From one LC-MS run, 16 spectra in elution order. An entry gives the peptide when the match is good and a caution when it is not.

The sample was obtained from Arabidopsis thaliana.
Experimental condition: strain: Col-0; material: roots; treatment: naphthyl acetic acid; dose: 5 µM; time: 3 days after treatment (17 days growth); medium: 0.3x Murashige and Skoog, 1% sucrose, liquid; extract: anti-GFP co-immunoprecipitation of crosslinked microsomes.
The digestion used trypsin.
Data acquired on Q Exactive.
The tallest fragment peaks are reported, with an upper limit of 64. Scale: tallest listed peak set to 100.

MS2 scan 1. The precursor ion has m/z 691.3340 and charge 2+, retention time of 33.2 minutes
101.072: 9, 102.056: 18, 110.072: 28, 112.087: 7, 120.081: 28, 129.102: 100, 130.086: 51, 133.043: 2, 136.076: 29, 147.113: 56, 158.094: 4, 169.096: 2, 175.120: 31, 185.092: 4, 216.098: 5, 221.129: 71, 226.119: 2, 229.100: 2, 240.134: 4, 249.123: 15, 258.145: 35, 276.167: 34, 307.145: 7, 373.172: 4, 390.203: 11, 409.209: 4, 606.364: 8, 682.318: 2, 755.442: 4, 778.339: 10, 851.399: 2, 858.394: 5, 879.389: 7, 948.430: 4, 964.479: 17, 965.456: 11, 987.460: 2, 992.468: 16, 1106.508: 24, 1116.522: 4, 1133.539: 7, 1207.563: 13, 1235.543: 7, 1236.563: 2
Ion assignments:
  147.113 y1
  390.203 y3
  1133.539 y9
  249.123 b2
  778.339 b6
  879.389 b7
  992.468 b8
  1106.508 b9
  1235.543 b10
  129.102 y1-H2O
  130.086 y1-NH3
  258.145 y2-H2O
  373.172 y3-NH3
  987.460 y8-NH3
  1116.522 y9-NH3
  221.129 a2
  964.479 a8
  1207.563 a10
  682.318 p-H2O++
  102.056 imm. E
  112.087 imm. R-NH3
  120.081 imm. F
Likeliest peptide: TFEERDTLNEK (99%)

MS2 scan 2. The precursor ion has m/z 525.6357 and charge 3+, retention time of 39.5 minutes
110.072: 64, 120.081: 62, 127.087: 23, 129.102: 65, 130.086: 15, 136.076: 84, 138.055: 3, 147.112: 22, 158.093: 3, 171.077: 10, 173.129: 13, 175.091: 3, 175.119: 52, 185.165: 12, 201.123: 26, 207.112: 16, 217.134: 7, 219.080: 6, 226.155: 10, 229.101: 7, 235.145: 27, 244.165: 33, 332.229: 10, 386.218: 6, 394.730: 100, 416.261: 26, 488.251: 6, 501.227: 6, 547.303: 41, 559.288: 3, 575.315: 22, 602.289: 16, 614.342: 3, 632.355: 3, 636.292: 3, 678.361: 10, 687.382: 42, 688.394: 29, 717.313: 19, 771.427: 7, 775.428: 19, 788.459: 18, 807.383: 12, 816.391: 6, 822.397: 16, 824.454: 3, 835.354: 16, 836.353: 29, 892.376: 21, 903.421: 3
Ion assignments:
  147.112 y1
  332.229 y3
  575.315 y5
  688.394 y6
  775.428 y7
  226.155 b2
  687.382 b6
  129.102 y1-H2O
  130.086 y1-NH3
  559.288 int. PQGLY
  136.076 imm. Y
Likeliest peptide: KPQGLYISLNEKGK (99%)

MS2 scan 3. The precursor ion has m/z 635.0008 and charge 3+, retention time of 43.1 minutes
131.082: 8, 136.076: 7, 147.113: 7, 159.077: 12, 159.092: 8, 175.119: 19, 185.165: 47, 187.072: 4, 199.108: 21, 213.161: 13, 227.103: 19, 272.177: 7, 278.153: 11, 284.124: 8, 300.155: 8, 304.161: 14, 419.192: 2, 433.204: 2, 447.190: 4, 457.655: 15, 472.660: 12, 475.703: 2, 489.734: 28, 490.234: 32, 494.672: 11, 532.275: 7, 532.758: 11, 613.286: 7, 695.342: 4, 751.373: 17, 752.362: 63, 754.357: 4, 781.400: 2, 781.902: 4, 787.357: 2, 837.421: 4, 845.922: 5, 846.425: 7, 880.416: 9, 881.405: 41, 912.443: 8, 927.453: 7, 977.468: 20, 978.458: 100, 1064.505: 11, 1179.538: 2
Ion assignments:
  147.113 y1
  278.153 y2
  490.234 y4
  927.453 y8
  1064.505 y9
  532.758 y9++
  1179.538 y10
  781.400 y14++
  845.922 y15++
  213.161 b2
  185.165 a2
  300.155 int. EGL
  846.425 y15++ iso1
Likeliest peptide: LVEGLVLDHGSRHPDMK (50%) / LVEGIVLDHGSRHPDMK (50%)

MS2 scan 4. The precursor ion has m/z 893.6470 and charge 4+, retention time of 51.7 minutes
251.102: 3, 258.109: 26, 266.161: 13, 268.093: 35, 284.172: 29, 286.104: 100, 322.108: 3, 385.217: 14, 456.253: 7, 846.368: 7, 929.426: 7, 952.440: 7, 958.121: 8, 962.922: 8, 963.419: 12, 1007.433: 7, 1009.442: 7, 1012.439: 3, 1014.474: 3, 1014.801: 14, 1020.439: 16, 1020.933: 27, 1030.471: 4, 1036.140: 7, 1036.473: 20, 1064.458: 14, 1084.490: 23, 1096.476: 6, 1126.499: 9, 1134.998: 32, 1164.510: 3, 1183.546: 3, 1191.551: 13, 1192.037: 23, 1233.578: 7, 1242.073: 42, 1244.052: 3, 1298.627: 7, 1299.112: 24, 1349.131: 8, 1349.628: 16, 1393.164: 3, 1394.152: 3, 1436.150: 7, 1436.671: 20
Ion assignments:
  284.172 y2
  385.217 y3
  456.253 y4
  846.368 y7
  1009.442 y8
  1096.476 y9
  962.922 y15++
  1020.439 y16++
  1084.490 y17++
  1134.998 y18++
  1191.551 y19++
  1242.073 y20++
  1298.627 y21++
  1349.131 y22++
  1436.150 y24++
  266.161 y2-H2O
  1126.499 y18-NH3++
  286.104 b3-H2O
  251.102 int. YS
  322.108 int. SM(+15.99)S
  963.419 y15++ iso1
  1020.933 y16++ iso1
  1349.628 y22++ iso1
Likeliest peptide: DSTYSM(+15.99)SSTLTLTKDEYERHNSYTC(+57.02)EATHK (99%)

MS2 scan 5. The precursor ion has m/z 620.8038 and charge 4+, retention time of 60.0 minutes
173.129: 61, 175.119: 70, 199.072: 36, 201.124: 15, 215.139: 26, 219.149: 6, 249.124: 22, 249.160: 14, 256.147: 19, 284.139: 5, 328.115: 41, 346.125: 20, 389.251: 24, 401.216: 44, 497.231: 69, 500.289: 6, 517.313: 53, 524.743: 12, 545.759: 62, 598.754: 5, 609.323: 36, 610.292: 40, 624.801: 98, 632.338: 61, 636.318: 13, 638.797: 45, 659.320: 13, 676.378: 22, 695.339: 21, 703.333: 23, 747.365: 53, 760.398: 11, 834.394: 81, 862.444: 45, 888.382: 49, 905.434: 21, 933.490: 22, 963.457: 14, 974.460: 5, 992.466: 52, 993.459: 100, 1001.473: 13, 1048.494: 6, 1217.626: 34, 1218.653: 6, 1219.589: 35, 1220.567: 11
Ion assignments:
  175.119 y1
  389.251 y3
  517.313 y4
  632.338 y5
  747.365 y6
  834.394 y7
  905.434 y8
  992.466 y9
  201.124 b2
  993.459 b8
  497.231 b8++
  545.759 b9++
  638.797 b10++
  695.339 b11++
  500.289 y4-NH3
  974.460 y9-H2O
  173.129 a2
  215.139 int. TI
  256.147 int. PW-CO
  284.139 int. PW
Likeliest peptide: TVQFHHENPWIVSASDDQTIR (99%)

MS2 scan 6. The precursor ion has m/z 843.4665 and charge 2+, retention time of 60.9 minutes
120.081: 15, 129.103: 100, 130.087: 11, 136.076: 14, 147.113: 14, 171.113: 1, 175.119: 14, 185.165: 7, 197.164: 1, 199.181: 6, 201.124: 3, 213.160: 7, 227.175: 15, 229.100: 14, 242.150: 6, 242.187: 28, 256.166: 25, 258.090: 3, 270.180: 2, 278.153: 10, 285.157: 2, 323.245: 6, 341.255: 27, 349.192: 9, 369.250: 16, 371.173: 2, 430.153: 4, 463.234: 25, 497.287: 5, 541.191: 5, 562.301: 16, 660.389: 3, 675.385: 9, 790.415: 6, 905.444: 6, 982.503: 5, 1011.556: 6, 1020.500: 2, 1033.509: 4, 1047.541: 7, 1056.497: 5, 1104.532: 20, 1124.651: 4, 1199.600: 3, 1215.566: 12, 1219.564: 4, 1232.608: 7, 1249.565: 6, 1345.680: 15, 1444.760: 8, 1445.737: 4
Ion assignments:
  147.113 y1
  278.153 y2
  349.192 y3
  463.234 y4
  562.301 y5
  675.385 y6
  790.415 y7
  905.444 y8
  1033.509 y9
  1104.532 y10
  1232.608 y11
  1345.680 y12
  1444.760 y13
  242.187 b2
  341.255 b3
  1011.556 b9
  1124.651 b10
  129.103 y1-H2O
  130.087 y1-NH3
  1215.566 y11-NH3
  323.245 b3-H2O
  185.165 int. VL-CO
  213.160 int. VL
  242.150 int. LQ
  285.157 int. VNA
Likeliest peptide: IKVLQAQDDIVNAMK (99%)

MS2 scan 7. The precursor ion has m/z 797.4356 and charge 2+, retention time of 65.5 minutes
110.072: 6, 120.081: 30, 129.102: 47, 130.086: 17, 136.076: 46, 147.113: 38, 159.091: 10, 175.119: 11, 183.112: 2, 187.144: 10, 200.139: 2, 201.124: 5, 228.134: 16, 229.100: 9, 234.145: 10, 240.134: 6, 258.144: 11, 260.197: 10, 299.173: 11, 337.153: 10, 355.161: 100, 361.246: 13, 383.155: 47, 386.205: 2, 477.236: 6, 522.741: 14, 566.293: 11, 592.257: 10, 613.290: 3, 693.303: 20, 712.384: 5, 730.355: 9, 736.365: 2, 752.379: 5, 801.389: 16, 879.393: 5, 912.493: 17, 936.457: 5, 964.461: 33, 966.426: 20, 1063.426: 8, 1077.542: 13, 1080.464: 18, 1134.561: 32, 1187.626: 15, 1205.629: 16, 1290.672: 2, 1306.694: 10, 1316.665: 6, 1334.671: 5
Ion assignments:
  147.113 y1
  260.197 y2
  361.246 y3
  730.355 b6
  801.389 b7
  964.461 b8
  1077.542 b9
  1134.561 b10
  1334.671 b12
  129.102 y1-H2O
  130.086 y1-NH3
  1316.665 b12-H2O
  936.457 a8
  240.134 int. GVT-H2O
  258.144 int. GVT
  477.236 int. EAYL
  136.076 imm. Y
Likeliest peptide: MREIAEAYLGVTIK (99%)

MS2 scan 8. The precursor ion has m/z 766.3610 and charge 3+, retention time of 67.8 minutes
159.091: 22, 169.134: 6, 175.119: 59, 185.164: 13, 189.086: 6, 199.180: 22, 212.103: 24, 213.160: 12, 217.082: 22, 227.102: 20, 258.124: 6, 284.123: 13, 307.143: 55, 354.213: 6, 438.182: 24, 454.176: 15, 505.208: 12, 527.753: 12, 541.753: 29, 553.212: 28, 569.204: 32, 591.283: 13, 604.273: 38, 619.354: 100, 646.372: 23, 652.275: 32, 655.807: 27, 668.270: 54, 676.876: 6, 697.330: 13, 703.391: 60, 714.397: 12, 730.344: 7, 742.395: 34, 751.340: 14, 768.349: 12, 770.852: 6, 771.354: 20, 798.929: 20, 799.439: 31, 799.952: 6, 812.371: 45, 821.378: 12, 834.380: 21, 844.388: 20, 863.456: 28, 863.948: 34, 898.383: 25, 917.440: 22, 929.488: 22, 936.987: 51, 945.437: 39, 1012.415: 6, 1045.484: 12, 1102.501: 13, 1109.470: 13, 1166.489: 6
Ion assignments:
  307.143 y2
  438.182 y3
  553.212 y4
  652.275 y5
  751.340 y6
  898.383 y7
  1012.415 y8
  1109.470 y9
  1166.489 y10
  646.372 b5
  703.391 b6
  929.488 b8
  834.380 y7-CH4SO
  1045.484 y9-CH4SO
  1102.501 y10-CH4SO
  863.948 b16-H2O++
  284.123 int. GPE
  159.091 imm. W
Likeliest peptide: KIWAFGPETTGPNM(+15.99)VVDMC(+57.02)K (75%) / KIWAFGPETTGPNMVVDM(+15.99)C(+57.02)K (20%)

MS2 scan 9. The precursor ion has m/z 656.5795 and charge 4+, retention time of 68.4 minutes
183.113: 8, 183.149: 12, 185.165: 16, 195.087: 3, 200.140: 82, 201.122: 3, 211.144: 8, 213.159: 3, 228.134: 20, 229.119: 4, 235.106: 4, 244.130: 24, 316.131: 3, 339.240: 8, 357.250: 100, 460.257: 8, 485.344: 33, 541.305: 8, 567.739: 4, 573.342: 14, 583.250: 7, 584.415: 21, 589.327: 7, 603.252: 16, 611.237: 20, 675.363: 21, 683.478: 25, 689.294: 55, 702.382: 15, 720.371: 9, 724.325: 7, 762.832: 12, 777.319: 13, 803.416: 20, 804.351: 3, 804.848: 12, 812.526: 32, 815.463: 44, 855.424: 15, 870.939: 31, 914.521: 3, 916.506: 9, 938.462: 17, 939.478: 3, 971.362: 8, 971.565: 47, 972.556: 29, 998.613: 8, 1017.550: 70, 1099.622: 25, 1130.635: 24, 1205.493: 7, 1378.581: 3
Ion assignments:
  357.250 y3
  485.344 y4
  584.415 y5
  683.478 y6
  812.526 y7
  998.613 y8
  244.130 b3
  689.294 b13++
  762.832 b14++
  339.240 y3-H2O
  804.351 b15-H2O++
  804.848 b15-NH3++
Likeliest peptide: TAAYGHFGRDDADFTWEVVKPLK (90%)

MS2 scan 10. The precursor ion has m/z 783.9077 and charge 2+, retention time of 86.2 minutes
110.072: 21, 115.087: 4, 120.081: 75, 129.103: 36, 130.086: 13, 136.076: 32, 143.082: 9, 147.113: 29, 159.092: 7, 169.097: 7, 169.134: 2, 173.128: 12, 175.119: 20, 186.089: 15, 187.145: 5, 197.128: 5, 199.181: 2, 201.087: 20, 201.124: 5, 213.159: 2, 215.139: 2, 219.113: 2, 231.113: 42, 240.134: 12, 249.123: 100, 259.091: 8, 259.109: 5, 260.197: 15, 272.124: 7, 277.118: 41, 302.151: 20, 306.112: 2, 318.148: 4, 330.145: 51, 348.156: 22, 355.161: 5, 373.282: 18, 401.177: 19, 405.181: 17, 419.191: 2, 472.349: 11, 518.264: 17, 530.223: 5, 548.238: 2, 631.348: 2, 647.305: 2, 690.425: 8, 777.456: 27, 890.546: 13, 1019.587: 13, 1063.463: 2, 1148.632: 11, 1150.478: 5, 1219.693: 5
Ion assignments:
  147.113 y1
  260.197 y2
  373.282 y3
  472.349 y4
  690.425 y6
  777.456 y7
  890.546 y8
  1019.587 y9
  1148.632 y10
  277.118 b2
  348.156 b3
  419.191 b4
  548.238 b5
  129.103 y1-H2O
  130.086 y1-NH3
  259.109 b2-H2O
  330.145 b3-H2O
  401.177 b4-H2O
  530.223 b5-H2O
  249.123 a2
  115.087 int. AA-CO
  143.082 int. AA
  173.128 int. IS-CO
  201.087 int. AE
  201.124 int. IS
  213.159 int. VL
  219.113 int. FA
  259.091 int. EE
  272.124 int. AAE
  306.112 int. SSM
  318.148 int. SMV
  405.181 int. SSMV
  120.081 imm. F
Likeliest peptide: EFAAEEISSMVLIK (99%)

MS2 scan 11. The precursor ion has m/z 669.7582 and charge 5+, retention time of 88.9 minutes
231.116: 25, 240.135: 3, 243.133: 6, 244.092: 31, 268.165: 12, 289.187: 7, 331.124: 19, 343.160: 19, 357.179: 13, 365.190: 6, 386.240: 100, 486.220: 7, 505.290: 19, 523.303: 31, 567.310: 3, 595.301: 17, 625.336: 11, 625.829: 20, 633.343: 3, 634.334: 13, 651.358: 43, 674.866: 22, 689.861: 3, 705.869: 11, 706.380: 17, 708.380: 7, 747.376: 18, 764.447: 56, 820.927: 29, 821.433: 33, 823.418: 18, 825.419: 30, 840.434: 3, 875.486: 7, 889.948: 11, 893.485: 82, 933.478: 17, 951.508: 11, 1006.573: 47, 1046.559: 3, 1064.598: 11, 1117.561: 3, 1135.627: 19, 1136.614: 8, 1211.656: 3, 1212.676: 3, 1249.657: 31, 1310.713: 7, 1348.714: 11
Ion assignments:
  289.187 y3
  386.240 y4
  523.303 y5
  651.358 y6
  764.447 y7
  893.485 y8
  1006.573 y9
  1135.627 y10
  1249.657 y11
  625.336 y11++
  1348.714 y12
  674.866 y12++
  231.116 b2
  595.301 b5
  708.380 b6
  823.418 b7
  951.508 b8
  1064.598 b9
  1211.656 b10
  1310.713 b11
  706.380 b12++
  820.927 b14++
  634.334 y6-NH3
  875.486 y8-H2O
  933.478 b17-H2O++
  567.310 a5
  240.135 int. PAA
  243.133 int. EL
  244.092 int. NE
  331.124 int. TND
  343.160 int. VNE
  357.179 int. NEL
  365.190 int. INH
  486.220 int. NELE
  821.433 b14++ iso1
Likeliest peptide: MVINHLDKLFVTNDAATIVNELEIQHPAAK (99%)

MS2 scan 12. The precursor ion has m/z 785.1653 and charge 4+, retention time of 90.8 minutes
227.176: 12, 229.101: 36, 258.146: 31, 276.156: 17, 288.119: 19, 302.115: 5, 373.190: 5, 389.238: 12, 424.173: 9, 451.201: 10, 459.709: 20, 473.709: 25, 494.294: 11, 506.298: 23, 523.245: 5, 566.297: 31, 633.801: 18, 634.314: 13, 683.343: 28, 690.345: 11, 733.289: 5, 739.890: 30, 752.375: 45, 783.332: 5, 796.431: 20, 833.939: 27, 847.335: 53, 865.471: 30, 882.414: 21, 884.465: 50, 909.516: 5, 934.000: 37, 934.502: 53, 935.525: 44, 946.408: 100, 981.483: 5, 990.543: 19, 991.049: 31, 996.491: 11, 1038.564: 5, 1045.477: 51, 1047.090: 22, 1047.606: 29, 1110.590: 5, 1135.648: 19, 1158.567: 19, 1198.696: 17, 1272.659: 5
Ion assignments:
  276.156 y2
  389.238 y3
  833.939 y14++
  884.465 y15++
  934.000 y16++
  990.543 y17++
  1047.090 y18++
  733.289 b6
  847.335 b7
  424.173 b7++
  946.408 b8
  473.709 b8++
  1045.477 b9
  523.245 b9++
  1158.567 b10
  258.146 y2-H2O
  796.431 y13-H2O++
  1038.564 y18-NH3++
  882.414 b8-CH4SO
  981.483 b9-CH4SO
  996.491 b18-NH3++
  227.176 int. LI
  934.502 y16++ iso1
  991.049 y17++ iso1
Likeliest peptide: YGHM(+15.99)IDNVVLIVTGTLHERDVQELIEK (90%)

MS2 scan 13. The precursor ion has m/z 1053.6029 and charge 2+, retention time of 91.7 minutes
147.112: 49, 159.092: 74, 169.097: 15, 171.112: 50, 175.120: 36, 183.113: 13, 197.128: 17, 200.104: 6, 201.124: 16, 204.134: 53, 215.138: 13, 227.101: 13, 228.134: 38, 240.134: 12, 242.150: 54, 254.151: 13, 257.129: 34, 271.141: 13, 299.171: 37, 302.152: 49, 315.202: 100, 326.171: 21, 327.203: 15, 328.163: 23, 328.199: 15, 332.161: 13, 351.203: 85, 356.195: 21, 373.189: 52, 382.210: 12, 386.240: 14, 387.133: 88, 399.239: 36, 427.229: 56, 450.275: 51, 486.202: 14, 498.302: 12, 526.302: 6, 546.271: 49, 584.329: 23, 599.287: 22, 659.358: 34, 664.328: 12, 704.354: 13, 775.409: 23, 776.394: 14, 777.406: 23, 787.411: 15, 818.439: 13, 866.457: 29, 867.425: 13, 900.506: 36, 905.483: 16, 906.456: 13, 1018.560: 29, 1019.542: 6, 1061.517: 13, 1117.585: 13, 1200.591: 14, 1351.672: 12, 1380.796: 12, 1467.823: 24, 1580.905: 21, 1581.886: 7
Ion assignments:
  147.112 y1
  204.134 y2
  351.203 y3
  450.275 y4
  1380.796 y12
  1467.823 y13
  1580.905 y14
  171.112 b2
  242.150 b3
  299.171 b4
  427.229 b6
  526.302 b7
  1061.517 b12
  498.302 a7
  200.104 int. AGA
  228.134 int. VAG
Likeliest peptide: AVAGAGVLSGYDKLQLIVFGK (99%)
Another precursor seems to contribute: GLMAIEDNTAPTKTEFIENWIQIC(+57.02)APAK, charge 3, m/z 1054.53; its peaks: b3 302.152, y3 315.202, b4 373.189, y4 386.240, y5 546.271, y6 659.358, y7 787.411

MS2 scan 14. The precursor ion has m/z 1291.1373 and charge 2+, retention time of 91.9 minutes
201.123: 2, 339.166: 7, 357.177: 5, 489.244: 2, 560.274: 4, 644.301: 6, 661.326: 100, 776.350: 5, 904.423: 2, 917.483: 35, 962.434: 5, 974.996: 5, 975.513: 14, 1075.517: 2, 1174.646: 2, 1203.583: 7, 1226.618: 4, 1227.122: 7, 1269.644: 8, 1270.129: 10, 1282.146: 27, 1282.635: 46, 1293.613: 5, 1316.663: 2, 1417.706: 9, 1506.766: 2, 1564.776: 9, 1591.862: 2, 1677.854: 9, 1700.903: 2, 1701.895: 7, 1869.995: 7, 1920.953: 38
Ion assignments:
  489.244 y4
  560.274 y5
  661.326 y6
  776.350 y7
  962.434 y8
  1075.517 y9
  1203.583 y10
  1316.663 y11
  1417.706 y12
  1564.776 y13
  1677.854 y14
  917.483 y15++
  974.996 y16++
  1226.618 y20++
  357.177 b3
  904.423 b7
  1506.766 b12
  1920.953 b15
  644.301 y6-NH3
  339.166 b3-H2O
  201.123 a2
  1282.146 p-H2O++
  1282.635 p-NH3++
  1227.122 y20++ iso1
Likeliest peptide: EVQFEDRLFTLQIWDTAGQER (99%)

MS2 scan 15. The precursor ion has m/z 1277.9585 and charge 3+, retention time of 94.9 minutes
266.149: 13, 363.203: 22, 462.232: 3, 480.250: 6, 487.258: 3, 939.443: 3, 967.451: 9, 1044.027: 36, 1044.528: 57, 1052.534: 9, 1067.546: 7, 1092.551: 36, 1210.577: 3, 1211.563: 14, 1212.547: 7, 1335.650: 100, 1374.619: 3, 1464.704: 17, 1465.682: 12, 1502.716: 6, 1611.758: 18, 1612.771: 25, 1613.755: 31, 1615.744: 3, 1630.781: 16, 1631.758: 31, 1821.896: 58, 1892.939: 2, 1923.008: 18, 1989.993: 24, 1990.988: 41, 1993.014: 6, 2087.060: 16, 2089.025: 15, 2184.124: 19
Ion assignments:
  939.443 y7
  1052.534 y8
  1335.650 y11
  1464.704 y12
  1611.758 y13
  1821.896 y15
  1892.939 y16
  1989.993 y17
  2087.060 y18
  1044.027 y18++
  2184.124 y19
  1092.551 y19++
  480.250 b5-NH3
  967.451 b10-H2O
  1210.577 b12-H2O
  1211.563 b12-NH3
  1374.619 b13-NH3
  1502.716 b14-NH3
  1630.781 b15-H2O
  1631.758 b15-NH3
  266.149 int. PPA
  363.203 int. PPPA
  487.258 int. PLFE
  1044.528 y18++ iso1
  1612.771 y13 iso1
  1990.988 y17 iso1
Likeliest peptide: QPIGTSAQSDKDYKEPPPAPLFEPGELASWSFWR (90%)

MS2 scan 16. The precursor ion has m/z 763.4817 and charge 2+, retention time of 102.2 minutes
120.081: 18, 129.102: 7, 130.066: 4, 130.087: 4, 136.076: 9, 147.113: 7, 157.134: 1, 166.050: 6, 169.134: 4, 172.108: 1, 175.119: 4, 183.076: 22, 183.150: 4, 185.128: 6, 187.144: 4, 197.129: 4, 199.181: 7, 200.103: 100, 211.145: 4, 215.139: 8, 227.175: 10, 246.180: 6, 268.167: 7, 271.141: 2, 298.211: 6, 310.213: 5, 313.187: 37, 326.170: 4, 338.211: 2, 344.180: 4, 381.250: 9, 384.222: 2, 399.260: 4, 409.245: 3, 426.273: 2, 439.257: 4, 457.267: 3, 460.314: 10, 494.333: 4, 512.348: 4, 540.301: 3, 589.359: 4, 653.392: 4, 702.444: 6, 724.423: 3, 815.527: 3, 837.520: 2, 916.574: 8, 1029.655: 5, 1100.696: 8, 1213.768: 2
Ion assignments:
  147.113 y1
  246.180 y2
  460.314 y4
  589.359 y5
  702.444 y6
  815.527 y7
  916.574 y8
  1029.655 y9
  1100.696 y10
  1213.768 y11
  200.103 b2
  313.187 b3
  426.273 b4
  129.102 y1-H2O
  130.087 y1-NH3
  399.260 y7-H2O++
  183.076 b2-NH3
  409.245 b4-NH3
  172.108 a2
  157.134 int. LA-CO
  185.128 int. LA
  187.144 int. LT-CO
  197.129 int. LT-H2O
  199.181 int. LL-CO
  215.139 int. LT
  227.175 int. LL
  298.211 int. LLA
  326.170 int. LET-H2O
  344.180 int. LET
  457.267 int. TLLE
Likeliest peptide: AQLLALTLLETIVK (99%)